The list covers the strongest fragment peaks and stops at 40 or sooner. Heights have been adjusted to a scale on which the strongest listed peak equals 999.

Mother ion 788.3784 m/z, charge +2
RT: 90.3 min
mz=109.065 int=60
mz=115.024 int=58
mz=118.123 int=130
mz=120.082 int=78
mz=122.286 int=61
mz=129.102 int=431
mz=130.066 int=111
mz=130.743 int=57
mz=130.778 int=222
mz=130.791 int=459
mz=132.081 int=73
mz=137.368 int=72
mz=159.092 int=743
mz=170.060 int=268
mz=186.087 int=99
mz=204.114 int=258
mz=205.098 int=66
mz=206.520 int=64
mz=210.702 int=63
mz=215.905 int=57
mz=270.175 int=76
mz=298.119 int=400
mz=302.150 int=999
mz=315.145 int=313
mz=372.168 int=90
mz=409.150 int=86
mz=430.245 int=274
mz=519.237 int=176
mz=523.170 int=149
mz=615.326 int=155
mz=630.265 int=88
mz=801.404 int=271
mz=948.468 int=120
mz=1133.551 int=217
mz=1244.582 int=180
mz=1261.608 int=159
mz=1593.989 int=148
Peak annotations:
- 205.098: y1
- 302.150: y2
- 430.245: y3
- 615.326: y5
- 801.404: y6
- 948.468: y7
- 1133.551: y9
- 1261.608: y10
- 315.145: b2
- 1244.582: y10-NH3
- 298.119: b2-NH3
- 186.087: int(QG)
- 372.168: int(WGQ)
- 519.237: int(GQFW)
- 120.082: Imm-F
- 159.092: Imm-W
Interpretation: WQQGQFWGQKPW
Certainty: 0.99
Intensity explained: 59%; Backbone bonds with an ion: 8 of 11; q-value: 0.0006; From protein: Heterogeneous nuclear ribonucleoprotein U (HNRNPU, Q00839); Observed mass: 1574.742 Da; Residues the ladder does not order: W1-Q2, G4-Q5, G8-Q9

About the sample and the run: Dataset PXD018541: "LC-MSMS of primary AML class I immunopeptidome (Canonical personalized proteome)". The sample was taken from Homo sapiens. Experimental condition: material: leukemic blasts; clinical group: acute myeloid leukemia; extract: MHC class I peptides. No digest: the peptides were measured without adding a protease. The instrument used was Q Exactive HF.